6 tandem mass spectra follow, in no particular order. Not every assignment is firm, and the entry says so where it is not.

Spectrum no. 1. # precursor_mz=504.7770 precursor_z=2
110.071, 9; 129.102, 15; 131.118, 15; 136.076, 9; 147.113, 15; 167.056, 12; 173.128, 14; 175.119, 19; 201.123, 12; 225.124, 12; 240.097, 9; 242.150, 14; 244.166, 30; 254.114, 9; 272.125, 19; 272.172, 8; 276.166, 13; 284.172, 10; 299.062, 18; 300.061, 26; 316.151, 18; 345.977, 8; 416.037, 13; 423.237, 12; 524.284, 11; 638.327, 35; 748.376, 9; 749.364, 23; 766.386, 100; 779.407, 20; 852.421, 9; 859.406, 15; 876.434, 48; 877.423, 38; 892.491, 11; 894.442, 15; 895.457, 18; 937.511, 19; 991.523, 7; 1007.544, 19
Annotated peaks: 175.119 (y1 +R); 272.172 (y2 +P); 895.457 (y8); 201.123 (b2 +IS); 316.151 (b3 +D); 173.128 (a2)
Peptide candidates:
  ISDPNLPPR (moderate)

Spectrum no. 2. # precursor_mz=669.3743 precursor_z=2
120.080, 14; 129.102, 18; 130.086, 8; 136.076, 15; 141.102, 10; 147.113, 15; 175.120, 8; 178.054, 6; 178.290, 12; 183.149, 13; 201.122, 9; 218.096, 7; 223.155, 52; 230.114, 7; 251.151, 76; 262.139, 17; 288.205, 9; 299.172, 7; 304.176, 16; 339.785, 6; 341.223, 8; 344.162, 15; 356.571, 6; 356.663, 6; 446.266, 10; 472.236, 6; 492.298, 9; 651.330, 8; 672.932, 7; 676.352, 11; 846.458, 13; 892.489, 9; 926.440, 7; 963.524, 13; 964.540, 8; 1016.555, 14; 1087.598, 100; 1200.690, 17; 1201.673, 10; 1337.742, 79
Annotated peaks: 147.113 (y1 +K); 262.139 (y2 +D); 446.266 (y4 +AI); 676.352 (y6 +TE); 846.458 (y8 +GL); 1016.555 (y10 +GL); 1087.598 (y11 +A); 1200.690 (y12 +L); 251.151 (b2 +HL); 492.298 (b5 +AGL); 892.489 (b9); 963.524 (b10 +A); 129.102 (y1-H2O); 130.086 (y1-NH3); 304.176 (b3-H2O); 223.155 (a2); 1337.742 (parent); 299.172 (int AGLG)
Peptide candidates:
  HLAGLGLTEAIDK (very high)
Mods: none
Cleavages seen: 9 of 12

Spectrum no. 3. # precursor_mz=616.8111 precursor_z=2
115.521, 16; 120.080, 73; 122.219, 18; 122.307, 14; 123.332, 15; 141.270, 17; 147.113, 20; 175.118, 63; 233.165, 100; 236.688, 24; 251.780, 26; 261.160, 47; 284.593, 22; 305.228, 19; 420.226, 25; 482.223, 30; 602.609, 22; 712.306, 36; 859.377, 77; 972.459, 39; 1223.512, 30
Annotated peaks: 175.118 (y1 +R); 482.223 (y3 +FC(+57.02)); 712.306 (y5 +ET); 859.377 (y6 +F); 972.459 (y7 +I); 261.160 (b2 +LF); 233.165 (a2); 120.080 (imm F)
Peptide candidates:
  LFIFETFC(+57.02)R (high)
Mods: carbamidomethylation on C8
Cleavages seen: 5 of 8

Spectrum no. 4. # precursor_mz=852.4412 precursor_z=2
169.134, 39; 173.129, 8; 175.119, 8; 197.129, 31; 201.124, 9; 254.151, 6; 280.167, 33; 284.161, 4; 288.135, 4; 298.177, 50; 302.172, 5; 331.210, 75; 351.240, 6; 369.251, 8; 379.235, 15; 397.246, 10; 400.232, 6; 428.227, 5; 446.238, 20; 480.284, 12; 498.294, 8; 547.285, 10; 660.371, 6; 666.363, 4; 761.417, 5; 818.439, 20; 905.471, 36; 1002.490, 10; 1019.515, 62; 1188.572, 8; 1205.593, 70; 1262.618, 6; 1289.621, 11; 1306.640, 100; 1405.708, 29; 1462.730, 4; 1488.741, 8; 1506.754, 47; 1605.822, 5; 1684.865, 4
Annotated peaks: no ion series assigned
Peptide candidates: no confident match

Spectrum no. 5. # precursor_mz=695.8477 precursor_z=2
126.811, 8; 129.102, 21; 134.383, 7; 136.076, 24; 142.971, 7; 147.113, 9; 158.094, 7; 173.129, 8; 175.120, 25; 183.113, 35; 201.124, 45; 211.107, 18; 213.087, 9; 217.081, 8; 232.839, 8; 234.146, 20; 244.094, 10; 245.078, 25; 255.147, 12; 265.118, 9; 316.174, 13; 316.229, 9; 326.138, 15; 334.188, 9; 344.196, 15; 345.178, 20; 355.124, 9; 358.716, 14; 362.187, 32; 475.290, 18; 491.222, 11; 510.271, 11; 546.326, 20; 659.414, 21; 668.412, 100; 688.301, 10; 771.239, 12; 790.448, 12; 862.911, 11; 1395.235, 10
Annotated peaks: 147.113 (y1 +K); 234.146 (y2 +S); 475.290 (y4 +IQ); 546.326 (y5 +A); 659.414 (y6 +L); 790.448 (y7 +M); 129.102 (y1-H2O); 344.196 (y3-H2O); 345.178 (y3-NH3); 211.107 (b2-H2O); 326.138 (b3-H2O); 201.124 (a2)
Peptide candidates:
  EVDEQMLAIQSK (very high)
Mods: none
Cleavages seen: 6 of 11

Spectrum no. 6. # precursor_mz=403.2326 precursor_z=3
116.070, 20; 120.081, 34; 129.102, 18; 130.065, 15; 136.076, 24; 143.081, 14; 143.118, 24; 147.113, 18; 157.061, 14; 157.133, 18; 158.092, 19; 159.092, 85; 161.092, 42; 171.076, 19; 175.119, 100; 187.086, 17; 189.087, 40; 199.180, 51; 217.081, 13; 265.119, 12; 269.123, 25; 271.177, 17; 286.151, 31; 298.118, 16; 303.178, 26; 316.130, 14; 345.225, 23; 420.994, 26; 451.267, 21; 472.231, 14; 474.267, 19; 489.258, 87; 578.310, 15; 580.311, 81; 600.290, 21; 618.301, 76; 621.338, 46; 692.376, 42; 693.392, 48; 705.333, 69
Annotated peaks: 175.119 (y1 +R); 345.225 (y3 +GL); 474.267 (b4); 621.338 (b5 +F); 158.092 (y1-NH3); 271.177 (y2-NH3); 120.081 (imm F)
Peptide candidates:
  KTFPFLEGLR (moderate)

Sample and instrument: Organisms in this study: Homo sapiens and Mus musculus. The study identifies proteins interacting with WSB2 in mouse testes and in a human spermatogonia cell line. Lysates were immunoprecipitated with an anti-WSB2 antibody or control IgG and the co-precipitated proteins identified by label-free LC-MS/MS. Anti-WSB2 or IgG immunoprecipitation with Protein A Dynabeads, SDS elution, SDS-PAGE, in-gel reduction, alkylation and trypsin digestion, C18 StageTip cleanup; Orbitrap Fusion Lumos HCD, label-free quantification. The peptides result from digestion with trypsin. The spectra were recorded on Orbitrap Fusion Lumos. The software merged each recognised isotope cluster into one peak at charge 1.